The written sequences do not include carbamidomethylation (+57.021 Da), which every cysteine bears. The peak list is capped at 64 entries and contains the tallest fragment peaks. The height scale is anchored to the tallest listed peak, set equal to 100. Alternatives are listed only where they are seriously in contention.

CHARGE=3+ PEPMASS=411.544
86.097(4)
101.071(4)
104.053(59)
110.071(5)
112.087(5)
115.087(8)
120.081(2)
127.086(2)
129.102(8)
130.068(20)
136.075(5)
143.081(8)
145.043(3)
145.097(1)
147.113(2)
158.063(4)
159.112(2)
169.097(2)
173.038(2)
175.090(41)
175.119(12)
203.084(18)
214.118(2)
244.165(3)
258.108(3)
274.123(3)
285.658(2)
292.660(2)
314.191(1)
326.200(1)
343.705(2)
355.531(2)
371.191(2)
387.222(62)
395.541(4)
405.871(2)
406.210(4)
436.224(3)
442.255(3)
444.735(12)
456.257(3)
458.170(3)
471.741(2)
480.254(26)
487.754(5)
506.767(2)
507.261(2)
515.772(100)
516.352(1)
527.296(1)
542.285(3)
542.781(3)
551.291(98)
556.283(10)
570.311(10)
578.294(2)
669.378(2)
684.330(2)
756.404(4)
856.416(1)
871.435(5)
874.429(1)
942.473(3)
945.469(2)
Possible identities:
* MAAADSVQQRR (confidence 99%)
PTMs: none
Monoisotopic mass: 1231.6092 Da
Bonds covered: 7 of 10
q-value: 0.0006
Measured neutral mass: 1231.610 Da
Residues whose order the peaks leave open: V7-R10
Marked peaks: immonium Q (101.071), immonium M (104.053), immonium R-17 (112.087), int(AA-28) (115.087), int(AA) (143.081), a2 (175.090), y1 (175.119), b2 (203.084), int(AAA) (214.118), int(AAD) (258.108), b3 (274.123), y4-17^2 (285.658), y2-17 (314.191), y5^2 (343.705), y6^2 (387.222), parent-17^3 (405.871), y7-17^2 (436.224), y3-17 (442.255), y7^2 (444.735), y8-17^2 (471.741), y8^2 (480.254), y9-18^2 (506.767), y9-17^2 (507.261), y9^2 (515.772), y10-18^2 (542.285), y10-17^2 (542.781), y10^2 (551.291), y4-17 (570.311), y5-17 (669.378), y6-17 (756.404), y7-17 (871.435), y8-17 (942.473)

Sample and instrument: Species listed for the study: Homo sapiens and Mus musculus. The proteins underwent trypsin digestion. Which instrument? Q Exactive.